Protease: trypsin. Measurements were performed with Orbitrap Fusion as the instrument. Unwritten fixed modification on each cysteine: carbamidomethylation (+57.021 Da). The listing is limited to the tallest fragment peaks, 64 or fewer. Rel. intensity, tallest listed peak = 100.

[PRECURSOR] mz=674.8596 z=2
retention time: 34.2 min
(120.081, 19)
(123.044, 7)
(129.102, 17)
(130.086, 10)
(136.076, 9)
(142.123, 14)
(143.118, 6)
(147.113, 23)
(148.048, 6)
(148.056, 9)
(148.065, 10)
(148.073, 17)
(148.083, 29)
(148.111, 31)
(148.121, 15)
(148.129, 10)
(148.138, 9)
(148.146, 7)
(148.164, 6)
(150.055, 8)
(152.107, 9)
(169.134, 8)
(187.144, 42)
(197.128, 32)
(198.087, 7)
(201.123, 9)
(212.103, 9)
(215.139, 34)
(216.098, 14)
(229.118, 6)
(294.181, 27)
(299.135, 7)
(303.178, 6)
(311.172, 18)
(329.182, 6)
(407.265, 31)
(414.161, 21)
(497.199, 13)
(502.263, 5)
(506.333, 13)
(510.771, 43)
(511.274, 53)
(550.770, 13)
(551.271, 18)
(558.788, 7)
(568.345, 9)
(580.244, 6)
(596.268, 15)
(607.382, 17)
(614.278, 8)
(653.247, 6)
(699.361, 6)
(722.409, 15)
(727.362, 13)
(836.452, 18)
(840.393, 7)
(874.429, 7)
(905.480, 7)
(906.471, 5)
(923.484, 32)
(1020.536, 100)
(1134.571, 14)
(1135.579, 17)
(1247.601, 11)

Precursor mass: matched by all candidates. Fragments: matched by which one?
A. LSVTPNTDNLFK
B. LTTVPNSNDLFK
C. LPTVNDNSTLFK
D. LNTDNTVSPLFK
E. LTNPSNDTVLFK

E (LTNPSNDTVLFK).

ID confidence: high, 99%
Fragment ions:
1020.54 y(9)
511.27 y(9)++ M+1
510.77 y(9)++
187.14 a(2)
215.14 b(2)
197.13 b(2)-H2O
923.48 y(8)
407.27 y(3)
294.18 y(2)
147.11 y(1)
414.16 PSND internal
120.08 imm(F)
836.45 y(7)
311.17 b(3)-H2O
607.38 y(5)
1135.58 y(10) M+1
129.10 y(1)-H2O
722.41 y(6)
1134.57 y(10)
216.10 TN internal
506.33 y(4)
130.09 y(1)-NH3
212.10 NP internal
201.12 TV internal
614.28 PSNDTV internal
558.79 y(10)-H2O++
299.14 NPS internal
198.09 TN-H2O internal
905.48 y(8)-H2O
329.18 b(3)
502.26 y(9)-NH3++